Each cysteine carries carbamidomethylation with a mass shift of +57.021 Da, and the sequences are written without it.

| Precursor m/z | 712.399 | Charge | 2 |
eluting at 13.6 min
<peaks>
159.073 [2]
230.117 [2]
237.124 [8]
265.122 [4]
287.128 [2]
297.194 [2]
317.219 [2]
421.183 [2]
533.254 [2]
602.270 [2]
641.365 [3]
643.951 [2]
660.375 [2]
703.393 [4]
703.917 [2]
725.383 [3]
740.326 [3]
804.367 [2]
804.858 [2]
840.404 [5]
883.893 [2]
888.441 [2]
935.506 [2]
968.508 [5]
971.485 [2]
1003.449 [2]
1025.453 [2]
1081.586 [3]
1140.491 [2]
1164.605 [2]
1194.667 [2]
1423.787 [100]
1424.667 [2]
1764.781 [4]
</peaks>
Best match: AASIIKDAAEHGLK
Match confidence: 0.99
Calculated monoisotopic mass: 1422.7831 Da; Explained intensity: 71%; Bonds covered: 8 of 13; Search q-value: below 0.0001; Observed mass: 1422.783 Da
Ion assignments: b3 (230.117), y3 (317.219), y12^2 (641.365), precursor-H2O^2 (703.393), y7 (725.383), y8 (840.404), y9 (968.508), y10 (1081.586), b12 (1164.605), y11 (1194.667), precursor (1423.787)

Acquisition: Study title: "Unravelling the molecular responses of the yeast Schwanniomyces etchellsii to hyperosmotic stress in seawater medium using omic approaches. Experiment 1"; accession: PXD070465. Sample conditions: organism: Schwanniomyces etchellsii; strain: CECT 11406; material: yeast cells. Digestion was done with trypsin. Instrument | TripleTOF 6600+.